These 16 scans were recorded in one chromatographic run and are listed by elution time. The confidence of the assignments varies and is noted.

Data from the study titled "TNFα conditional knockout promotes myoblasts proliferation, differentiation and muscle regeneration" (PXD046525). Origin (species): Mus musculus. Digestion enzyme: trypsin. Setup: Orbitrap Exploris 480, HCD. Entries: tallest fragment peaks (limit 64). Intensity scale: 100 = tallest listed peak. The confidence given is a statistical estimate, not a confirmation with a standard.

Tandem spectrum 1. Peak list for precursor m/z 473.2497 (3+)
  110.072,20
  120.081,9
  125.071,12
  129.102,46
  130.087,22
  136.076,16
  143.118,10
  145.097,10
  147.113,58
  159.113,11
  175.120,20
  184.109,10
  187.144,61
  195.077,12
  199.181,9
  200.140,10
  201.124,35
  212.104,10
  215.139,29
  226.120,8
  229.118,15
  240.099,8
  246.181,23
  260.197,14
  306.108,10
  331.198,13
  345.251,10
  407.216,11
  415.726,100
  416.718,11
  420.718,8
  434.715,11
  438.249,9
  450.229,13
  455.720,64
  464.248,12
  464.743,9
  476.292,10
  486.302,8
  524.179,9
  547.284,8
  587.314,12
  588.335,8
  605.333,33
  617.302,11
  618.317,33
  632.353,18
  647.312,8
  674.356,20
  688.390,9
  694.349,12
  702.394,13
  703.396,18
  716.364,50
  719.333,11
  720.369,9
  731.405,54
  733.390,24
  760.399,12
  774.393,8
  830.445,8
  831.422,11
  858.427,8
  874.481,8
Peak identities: none
Proposed peptide: unidentified
Measured neutral mass: 1416.727 Da
Several fragments fit a peptide of similar m/z: NPQEMVVK [z=2] - y1 147.11, b2 212.10, y2 246.18, y3 345.25, y4 476.29, y5 605.33, y6 733.39, y7 830.45

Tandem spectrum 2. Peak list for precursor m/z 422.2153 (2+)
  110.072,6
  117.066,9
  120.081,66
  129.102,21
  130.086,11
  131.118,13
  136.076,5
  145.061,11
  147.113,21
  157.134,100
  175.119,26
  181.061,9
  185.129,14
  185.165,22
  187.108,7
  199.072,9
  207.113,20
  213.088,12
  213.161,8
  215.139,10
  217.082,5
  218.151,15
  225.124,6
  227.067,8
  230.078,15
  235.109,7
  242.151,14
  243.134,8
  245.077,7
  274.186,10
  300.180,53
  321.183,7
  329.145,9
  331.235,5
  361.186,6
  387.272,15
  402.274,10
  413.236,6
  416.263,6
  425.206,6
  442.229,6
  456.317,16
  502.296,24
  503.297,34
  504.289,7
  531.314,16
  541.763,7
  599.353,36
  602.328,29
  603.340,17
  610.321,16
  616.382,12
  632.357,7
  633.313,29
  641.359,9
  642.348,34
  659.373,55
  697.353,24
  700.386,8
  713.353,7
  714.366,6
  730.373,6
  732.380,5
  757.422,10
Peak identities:
175.12 → y1 +R
274.19 → y2 +V
387.27 → y3 +L
502.30 → y4 +D
599.35 → y5 +P
300.18 → y5²⁺
245.08 → b2 +ED
697.35 → y6-NH3
227.07 → b2-H2O
217.08 → a2
Proposed peptide: EDPDLVR (prob. 95%)
Species: Mus musculus
Measured neutral mass: 842.416 Da
Stretches of unproven order: E1-D2
Probably mixed in: AIQEALAK [z=2] - y1 147.11, b2 185.13, y2 218.15, y3 331.24, y4 402.27, b4 442.23, y5 531.31, y6 659.37

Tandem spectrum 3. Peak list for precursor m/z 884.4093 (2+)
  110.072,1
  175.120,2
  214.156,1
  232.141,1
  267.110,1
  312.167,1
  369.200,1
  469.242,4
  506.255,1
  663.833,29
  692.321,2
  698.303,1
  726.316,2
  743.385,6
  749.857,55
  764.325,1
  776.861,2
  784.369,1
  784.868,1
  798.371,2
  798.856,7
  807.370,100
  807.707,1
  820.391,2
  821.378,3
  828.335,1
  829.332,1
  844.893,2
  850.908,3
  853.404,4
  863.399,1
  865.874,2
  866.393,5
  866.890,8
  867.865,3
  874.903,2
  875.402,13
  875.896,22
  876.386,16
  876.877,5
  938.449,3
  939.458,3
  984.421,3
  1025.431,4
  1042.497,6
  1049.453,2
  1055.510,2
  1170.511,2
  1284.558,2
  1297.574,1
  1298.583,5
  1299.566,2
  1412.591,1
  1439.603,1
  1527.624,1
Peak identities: none
Proposed peptide: no reliable match
Measured neutral mass: 1766.804 Da

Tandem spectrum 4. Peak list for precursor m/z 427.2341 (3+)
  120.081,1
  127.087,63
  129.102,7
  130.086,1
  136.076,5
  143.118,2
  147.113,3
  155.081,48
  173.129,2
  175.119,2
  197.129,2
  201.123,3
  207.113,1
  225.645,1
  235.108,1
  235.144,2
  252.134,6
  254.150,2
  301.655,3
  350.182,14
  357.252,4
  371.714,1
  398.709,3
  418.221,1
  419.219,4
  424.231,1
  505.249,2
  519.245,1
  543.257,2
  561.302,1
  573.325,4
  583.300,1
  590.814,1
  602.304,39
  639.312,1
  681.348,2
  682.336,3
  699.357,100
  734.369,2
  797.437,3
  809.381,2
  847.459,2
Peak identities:
147.11 → y1 +K
734.37 → y6
847.46 → y7 +L
424.23 → y7²⁺
590.81 → y10²⁺ +YAV
129.10 → y1-H2O
130.09 → y1-NH3
235.14 → a2
136.08 → immonium Y
Proposed peptide: VYAVLSDKEQK (prob. 50%); something else (prob. 50%)
Measured neutral mass: 1278.680 Da
Probably mixed in: GPPPSWGR [z=2] - b2 155.08, y1 175.12, b3 252.13, y3 418.22, y4 505.25, y5 602.30, y6 699.36

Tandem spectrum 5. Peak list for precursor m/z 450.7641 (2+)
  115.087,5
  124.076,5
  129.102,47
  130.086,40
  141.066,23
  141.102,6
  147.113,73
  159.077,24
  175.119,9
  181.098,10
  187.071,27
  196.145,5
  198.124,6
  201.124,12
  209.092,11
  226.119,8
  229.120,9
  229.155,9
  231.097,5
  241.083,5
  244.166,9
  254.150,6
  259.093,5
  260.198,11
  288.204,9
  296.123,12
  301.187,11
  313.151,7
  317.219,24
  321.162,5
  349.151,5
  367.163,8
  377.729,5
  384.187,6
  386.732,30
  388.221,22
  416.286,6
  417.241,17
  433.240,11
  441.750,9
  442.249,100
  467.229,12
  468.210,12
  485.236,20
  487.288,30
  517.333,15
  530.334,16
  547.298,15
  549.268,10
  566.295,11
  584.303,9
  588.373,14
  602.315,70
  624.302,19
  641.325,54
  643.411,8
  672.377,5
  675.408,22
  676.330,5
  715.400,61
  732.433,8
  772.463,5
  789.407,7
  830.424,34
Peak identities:
147.11 → y1 +K
260.20 → y2 +L
547.30 → y5 +ESA
675.41 → y6 +K
772.46 → y7 +P
386.73 → y7²⁺
226.12 → b3 +GAP
641.33 → b7
321.16 → b7²⁺
129.10 → y1-H2O
130.09 → y1-NH3
201.12 → y4-NH3²⁺
377.73 → y7-H2O²⁺
624.30 → b7-NH3
198.12 → a3
441.75 → prec-H2O²⁺
442.25 → prec-NH3²⁺
Proposed peptide: GAPKESALK (prob. 45%); something else (prob. 55%)
Measured neutral mass: 899.514 Da

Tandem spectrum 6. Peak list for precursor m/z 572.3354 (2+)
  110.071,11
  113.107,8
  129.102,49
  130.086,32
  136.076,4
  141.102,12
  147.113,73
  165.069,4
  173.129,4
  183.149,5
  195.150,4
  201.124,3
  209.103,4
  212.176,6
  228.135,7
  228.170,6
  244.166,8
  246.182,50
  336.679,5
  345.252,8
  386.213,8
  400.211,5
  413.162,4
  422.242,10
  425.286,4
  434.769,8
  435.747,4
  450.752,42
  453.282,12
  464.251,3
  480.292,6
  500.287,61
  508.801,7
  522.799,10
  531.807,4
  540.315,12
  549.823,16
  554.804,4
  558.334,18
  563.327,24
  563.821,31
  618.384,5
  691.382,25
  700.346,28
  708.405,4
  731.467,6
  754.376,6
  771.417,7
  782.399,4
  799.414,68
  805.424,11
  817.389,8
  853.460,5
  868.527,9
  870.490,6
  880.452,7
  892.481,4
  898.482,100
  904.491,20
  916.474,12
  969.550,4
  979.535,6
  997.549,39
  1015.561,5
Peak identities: none
Proposed peptide: unidentified
Measured neutral mass: 1142.656 Da

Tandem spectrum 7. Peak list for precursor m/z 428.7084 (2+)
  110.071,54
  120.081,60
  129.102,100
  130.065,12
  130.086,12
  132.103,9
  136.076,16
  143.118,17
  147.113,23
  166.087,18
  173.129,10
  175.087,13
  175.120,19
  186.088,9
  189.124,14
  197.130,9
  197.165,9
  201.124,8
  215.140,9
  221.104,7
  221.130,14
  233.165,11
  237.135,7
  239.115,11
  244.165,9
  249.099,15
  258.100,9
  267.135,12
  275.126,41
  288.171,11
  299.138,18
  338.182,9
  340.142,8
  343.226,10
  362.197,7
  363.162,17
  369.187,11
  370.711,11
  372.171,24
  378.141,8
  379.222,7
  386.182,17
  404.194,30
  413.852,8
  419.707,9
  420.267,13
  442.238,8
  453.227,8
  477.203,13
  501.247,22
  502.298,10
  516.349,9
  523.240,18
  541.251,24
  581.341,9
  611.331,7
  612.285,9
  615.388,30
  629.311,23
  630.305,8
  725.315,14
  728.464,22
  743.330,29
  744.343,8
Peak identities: none
Proposed peptide: no reliable match
Measured neutral mass: 855.402 Da

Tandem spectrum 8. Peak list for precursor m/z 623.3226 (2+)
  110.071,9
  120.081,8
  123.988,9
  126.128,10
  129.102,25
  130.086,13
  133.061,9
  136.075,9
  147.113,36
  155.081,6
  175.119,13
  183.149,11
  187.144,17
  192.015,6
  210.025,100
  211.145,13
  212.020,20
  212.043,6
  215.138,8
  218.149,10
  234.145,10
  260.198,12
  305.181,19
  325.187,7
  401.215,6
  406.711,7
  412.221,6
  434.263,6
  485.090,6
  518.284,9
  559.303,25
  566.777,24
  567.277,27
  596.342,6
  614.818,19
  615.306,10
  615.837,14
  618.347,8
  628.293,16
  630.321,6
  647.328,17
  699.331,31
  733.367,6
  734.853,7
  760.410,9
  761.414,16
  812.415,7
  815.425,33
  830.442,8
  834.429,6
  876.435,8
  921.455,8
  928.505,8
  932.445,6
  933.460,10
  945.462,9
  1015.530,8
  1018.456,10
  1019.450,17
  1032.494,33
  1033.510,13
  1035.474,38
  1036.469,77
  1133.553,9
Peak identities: none
Proposed peptide: no confident match
Measured neutral mass: 1244.631 Da

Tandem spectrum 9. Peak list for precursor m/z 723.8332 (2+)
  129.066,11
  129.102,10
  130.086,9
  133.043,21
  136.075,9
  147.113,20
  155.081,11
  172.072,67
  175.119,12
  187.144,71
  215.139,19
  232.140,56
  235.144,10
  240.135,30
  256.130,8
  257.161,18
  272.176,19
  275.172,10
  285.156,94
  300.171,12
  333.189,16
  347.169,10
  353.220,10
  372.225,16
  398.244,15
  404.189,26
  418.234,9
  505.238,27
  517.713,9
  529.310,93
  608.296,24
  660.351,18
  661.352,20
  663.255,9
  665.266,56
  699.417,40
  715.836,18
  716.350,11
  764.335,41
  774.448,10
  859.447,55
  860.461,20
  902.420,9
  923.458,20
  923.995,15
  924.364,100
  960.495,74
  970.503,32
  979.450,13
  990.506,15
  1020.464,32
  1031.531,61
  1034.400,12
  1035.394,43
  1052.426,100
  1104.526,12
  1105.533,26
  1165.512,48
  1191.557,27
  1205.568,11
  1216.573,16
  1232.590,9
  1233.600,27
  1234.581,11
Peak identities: none
Proposed peptide: not identified
Measured neutral mass: 1445.652 Da

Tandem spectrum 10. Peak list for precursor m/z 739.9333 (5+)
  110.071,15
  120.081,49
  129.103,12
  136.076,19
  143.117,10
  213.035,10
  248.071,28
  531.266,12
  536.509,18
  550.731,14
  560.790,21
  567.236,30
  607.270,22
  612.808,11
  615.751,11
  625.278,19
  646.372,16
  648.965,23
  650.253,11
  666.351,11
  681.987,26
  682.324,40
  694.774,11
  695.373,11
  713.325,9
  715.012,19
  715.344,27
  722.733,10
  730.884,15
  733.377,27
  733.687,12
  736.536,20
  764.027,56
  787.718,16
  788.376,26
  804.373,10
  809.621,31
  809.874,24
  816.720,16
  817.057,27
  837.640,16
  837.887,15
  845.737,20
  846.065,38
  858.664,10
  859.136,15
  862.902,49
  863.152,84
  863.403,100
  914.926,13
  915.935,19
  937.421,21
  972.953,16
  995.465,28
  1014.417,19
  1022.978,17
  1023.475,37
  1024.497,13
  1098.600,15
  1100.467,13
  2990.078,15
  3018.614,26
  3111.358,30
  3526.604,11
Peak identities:
531.27 → y5
1100.47 → y10
550.73 → y10²⁺
607.27 → y11²⁺ +L
804.37 → y15²⁺
937.42 → y17²⁺ +HE
625.28 → y17³⁺
972.95 → y18²⁺ +A
648.97 → y18³⁺
681.99 → y19³⁺ +V
715.01 → y20³⁺ +V
764.03 → y21³⁺ +F
787.72 → y22³⁺ +A
816.72 → y23³⁺ +S
845.74 → y24³⁺ +S
248.07 → b2 +SC(+57.02)
615.75 → b11-H2O²⁺
694.77 → b13-H2O²⁺
736.54 → prec-NH3⁵⁺
110.07 → immonium H
120.08 → immonium F
682.32 → y19³⁺ iso1
715.34 → y20³⁺ iso1
817.06 → y23³⁺ iso1
846.07 → y24³⁺ iso1
Proposed peptide: SC(+57.02)TLNHEDGFSSAFVVAHETGHVLGMEHDGQGNR (prob. 90%)
Measured neutral mass: 3694.630 Da
Stretches of unproven order: S1-C2, T3-F10, H18-E19, T20-V23, G25-D29, G30-R34

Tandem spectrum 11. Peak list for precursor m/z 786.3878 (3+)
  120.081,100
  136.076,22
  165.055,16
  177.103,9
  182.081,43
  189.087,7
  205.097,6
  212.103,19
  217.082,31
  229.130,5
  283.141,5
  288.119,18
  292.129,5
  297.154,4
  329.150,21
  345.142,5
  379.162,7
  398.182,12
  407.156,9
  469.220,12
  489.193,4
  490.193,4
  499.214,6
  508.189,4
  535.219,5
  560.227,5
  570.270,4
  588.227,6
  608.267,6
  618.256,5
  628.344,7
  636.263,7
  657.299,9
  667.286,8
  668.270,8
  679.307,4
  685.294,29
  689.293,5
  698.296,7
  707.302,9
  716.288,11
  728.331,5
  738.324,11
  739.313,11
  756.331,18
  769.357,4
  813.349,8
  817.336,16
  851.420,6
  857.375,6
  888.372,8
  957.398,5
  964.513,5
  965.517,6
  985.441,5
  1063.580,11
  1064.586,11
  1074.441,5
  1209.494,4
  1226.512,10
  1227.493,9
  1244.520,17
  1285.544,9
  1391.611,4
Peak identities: none
Proposed peptide: unknown
Measured neutral mass: 2356.142 Da
Several fragments fit a peptide of similar m/z: SEAPNWATQDSGFY [z=2] - y1 182.08, b2 217.08, b3 288.12, y2 329.15, b5 499.21, y5 588.23, b6 685.29, y6 716.29, b7 756.33, y7 817.34, b8 857.38, y8 888.37, b9 985.44, b12 1244.52, y11 1285.54

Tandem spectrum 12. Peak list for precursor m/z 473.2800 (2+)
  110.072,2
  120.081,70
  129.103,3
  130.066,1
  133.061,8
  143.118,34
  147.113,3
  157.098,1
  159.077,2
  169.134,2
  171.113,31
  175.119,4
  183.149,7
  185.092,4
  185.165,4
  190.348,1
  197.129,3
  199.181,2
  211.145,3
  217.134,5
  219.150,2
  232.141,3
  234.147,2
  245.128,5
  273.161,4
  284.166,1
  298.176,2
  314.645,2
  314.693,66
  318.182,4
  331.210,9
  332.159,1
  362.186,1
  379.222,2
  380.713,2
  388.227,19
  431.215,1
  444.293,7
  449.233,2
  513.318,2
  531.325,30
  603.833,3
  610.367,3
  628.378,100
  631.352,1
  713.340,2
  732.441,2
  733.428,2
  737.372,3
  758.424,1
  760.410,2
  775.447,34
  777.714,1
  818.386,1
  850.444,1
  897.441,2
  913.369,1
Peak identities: none
Proposed peptide: unidentified
Measured neutral mass: 944.545 Da

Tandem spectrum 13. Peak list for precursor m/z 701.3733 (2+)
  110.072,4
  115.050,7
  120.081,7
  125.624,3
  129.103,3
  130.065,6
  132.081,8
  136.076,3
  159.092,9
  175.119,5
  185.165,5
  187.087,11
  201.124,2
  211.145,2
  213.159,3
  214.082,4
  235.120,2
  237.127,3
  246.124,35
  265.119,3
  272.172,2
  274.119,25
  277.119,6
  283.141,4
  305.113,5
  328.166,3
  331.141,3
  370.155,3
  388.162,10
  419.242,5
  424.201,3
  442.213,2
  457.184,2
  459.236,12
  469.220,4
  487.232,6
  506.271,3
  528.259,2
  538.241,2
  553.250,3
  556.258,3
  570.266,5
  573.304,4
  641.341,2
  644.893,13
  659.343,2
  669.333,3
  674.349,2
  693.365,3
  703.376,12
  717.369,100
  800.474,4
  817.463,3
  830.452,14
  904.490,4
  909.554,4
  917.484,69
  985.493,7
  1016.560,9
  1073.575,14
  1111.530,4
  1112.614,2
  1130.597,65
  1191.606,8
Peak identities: none
Proposed peptide: no peptide assigned
Measured neutral mass: 1400.732 Da

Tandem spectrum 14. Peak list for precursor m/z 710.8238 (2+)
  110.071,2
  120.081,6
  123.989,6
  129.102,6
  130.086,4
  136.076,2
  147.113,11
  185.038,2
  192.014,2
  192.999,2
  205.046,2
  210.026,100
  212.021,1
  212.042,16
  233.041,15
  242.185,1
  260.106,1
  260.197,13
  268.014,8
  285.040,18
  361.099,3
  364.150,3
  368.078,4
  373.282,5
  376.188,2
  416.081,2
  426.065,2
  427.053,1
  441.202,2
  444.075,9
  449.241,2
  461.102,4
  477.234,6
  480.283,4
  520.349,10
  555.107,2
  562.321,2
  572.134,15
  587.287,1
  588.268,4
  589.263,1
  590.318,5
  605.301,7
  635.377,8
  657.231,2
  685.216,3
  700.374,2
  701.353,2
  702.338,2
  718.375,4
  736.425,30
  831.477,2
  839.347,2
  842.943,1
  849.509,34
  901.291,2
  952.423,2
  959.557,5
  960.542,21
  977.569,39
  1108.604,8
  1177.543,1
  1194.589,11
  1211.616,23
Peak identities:
147.11 → y1 +K
260.20 → y2 +L
373.28 → y3 +L
520.35 → y4 +F
129.10 → y1-H2O
130.09 → y1-NH3
242.19 → y2-H2O
120.08 → immonium F
Proposed peptide: QC(+57.02)M(+15.99)ASC(+57.02)FFLLK (prob. 60%); something else (prob. 40%)
Measured neutral mass: 1419.633 Da

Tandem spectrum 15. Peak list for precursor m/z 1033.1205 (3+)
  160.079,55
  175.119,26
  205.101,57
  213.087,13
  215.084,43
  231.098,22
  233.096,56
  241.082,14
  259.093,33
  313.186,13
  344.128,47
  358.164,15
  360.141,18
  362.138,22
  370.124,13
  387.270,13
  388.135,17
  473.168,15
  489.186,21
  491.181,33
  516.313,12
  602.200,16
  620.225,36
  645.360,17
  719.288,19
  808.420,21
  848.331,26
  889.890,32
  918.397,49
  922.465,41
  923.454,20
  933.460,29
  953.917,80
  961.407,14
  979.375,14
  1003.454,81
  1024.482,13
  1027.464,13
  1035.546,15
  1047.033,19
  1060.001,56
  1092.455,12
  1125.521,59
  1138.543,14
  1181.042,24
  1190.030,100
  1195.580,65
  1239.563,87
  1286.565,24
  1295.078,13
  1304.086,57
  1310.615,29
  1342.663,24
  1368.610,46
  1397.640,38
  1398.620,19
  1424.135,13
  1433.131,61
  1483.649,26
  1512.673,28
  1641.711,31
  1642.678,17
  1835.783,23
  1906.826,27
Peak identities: none
Proposed peptide: unidentified
Measured neutral mass: 3096.340 Da

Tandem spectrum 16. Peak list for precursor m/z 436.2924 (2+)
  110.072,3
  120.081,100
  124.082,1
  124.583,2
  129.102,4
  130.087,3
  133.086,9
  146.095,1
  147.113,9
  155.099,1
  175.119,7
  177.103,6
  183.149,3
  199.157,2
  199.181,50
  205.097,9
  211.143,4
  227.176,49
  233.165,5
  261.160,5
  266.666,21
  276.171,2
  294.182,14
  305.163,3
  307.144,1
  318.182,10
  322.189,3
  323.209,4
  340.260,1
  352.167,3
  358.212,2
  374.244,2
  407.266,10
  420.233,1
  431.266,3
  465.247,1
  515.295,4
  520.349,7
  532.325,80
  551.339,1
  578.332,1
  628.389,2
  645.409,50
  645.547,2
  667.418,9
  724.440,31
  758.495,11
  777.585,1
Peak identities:
175.12 → y1 +R
322.19 → y2 +F
532.33 → y4 +PL
266.67 → y4²⁺
645.41 → y5 +L
323.21 → y5²⁺
758.50 → y6 +L
227.18 → b2 +LL
340.26 → b3 +L
305.16 → y2-NH3
515.30 → y4-NH3
628.39 → y5-NH3
199.18 → a2
183.15 → int LP-CO
211.14 → int LP
233.17 → int LF-CO
261.16 → int LF
358.21 → int PLF
120.08 → immonium F
Proposed peptide: LLLPLFR (prob. 65%); something else (prob. 35%)
Measured neutral mass: 870.570 Da